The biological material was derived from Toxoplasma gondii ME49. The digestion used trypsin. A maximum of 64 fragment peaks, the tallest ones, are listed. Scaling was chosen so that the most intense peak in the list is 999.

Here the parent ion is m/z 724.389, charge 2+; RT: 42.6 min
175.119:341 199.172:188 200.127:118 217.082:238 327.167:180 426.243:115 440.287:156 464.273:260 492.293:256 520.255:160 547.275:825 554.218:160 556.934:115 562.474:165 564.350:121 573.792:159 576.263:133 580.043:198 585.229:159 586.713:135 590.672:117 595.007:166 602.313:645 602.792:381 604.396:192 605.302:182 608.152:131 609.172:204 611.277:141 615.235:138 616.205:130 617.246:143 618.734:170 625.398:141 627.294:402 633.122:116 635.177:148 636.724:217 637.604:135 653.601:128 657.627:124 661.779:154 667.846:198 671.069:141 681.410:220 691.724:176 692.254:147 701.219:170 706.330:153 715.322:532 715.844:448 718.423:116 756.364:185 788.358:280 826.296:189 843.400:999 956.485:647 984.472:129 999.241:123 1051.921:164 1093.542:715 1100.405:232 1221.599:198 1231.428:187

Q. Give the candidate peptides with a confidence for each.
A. ILQHLSEYAFAR
Reliability: near certain, 99%

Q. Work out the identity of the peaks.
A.
* 175.119 = y1
* 492.293 = b4
* 547.275 = y9^2
* 602.792 = y10-NH3^2
* 667.846 = y11^2
* 756.364 = y6
* 843.400 = y7
* 956.485 = y8
* 1093.542 = y9
* 1221.599 = y10

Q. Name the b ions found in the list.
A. b4.